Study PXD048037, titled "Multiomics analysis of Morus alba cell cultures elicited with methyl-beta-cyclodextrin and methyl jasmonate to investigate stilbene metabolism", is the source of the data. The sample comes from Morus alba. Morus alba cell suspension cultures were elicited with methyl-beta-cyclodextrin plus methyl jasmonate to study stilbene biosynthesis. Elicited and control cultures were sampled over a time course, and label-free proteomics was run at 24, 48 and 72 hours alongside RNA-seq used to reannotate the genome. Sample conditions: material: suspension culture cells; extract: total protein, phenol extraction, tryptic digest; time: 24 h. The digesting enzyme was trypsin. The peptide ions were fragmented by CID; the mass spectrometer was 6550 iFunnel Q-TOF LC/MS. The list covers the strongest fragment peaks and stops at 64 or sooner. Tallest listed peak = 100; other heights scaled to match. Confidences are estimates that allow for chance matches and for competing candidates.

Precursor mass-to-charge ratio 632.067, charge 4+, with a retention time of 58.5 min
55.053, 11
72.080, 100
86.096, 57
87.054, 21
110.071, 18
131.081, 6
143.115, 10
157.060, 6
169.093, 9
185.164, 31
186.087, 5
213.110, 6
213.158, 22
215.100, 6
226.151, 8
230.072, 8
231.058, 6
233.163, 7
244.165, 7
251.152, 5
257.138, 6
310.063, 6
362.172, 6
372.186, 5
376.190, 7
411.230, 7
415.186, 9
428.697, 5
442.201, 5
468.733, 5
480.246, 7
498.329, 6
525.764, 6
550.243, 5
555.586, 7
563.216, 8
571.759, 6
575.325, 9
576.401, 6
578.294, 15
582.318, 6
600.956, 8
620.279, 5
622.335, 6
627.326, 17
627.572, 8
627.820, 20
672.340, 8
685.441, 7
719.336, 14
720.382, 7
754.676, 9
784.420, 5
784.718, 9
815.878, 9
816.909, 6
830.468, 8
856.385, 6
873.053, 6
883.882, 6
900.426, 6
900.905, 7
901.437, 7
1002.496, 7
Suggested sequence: LVVDEAVNDDNSVVSLHPNTMEK
P(correct): 0.90
PTMs: none | Chemical formula: C106H173N29O40S | Theoretical neutral mass: 2524.2115 Da | Intensity explained: 49% | Cleavages seen: 6 of 22 | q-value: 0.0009 | Source protein: Cell division cycle protein 48-like protein (L484_014570, W9RIC2) | Position in protein: 40-62 | Neutral mass: 2524.239 Da
Peak labels:
55.053, 11 ?
72.080, 100 imm V
86.096, 57 imm L/I
87.054, 21 imm N
110.071, 18 imm H
131.081, 6 ?
143.115, 10 ?
157.060, 6 ?
169.093, 9 ?
185.164, 31 a2+
186.087, 5 ?
213.110, 6 ?
213.158, 22 b2+
215.100, 6 internal VD
226.151, 8 ?
230.072, 8 ?
231.058, 6 internal DD
233.163, 7 ?
244.165, 7 ?
251.152, 5 ?
257.138, 6 ?
310.063, 6 ?
362.172, 6 ?
372.186, 5 ?
376.190, 7 ?
411.230, 7 ?
415.186, 9 ?
428.697, 5 y7++
442.201, 5 ?
468.733, 5 ?
480.246, 7 ?
498.329, 6 ?
525.764, 6 ?
550.243, 5 ?
555.586, 7 ?
563.216, 8 ?
571.759, 6 ?
575.325, 9 ?
576.401, 6 ?
578.294, 15 y10++
582.318, 6 ?
600.956, 8 ?
620.279, 5 ?
622.335, 6 ?
627.326, 17 b6+
627.572, 8 ?
627.820, 20 y11++
672.340, 8 ?
685.441, 7 ?
719.336, 14 y6+
720.382, 7 ?
754.676, 9 ?
784.420, 5 ?
784.718, 9 ?
815.878, 9 ?
816.909, 6 ?
830.468, 8 ?
856.385, 6 y7+
873.053, 6 ?
883.882, 6 ?
900.426, 6 ?
900.905, 7 ?
901.437, 7 ?
1002.496, 7 ?